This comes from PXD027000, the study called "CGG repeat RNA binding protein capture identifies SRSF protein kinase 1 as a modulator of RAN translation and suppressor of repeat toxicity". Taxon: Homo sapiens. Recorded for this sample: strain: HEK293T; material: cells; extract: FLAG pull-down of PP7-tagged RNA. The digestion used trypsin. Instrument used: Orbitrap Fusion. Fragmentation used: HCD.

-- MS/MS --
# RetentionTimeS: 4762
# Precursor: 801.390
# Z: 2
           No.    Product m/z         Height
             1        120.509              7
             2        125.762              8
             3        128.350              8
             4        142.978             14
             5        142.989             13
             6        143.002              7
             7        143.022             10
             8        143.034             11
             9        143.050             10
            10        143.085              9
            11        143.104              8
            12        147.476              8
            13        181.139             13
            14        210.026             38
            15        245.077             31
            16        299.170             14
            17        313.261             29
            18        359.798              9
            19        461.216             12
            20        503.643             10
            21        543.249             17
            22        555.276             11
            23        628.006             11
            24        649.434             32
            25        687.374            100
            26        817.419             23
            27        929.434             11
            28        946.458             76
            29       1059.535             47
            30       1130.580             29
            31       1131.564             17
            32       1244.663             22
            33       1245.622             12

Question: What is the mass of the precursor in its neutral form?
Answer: 1600.765 Da, from (m/z − 1.00728) × 2.

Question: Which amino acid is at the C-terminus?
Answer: That is arginine (R).

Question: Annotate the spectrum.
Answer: 181.139: y1 +R(+6.02), 313.261: y2 +K(+4.03), 817.419: y6, 946.458: y7 +E, 1059.535: y8 +I, 1130.580: y9 +A, 245.077: b2 +ED, 543.249: b5 +INA, 929.434: y7-17, 299.170: internal-INA

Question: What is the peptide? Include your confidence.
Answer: EDINAIEMEEDK(+4.03)R(+6.02)
Reliability: almost certain, 99%

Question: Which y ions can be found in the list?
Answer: y1, y2, y6, y7, y8 and y9.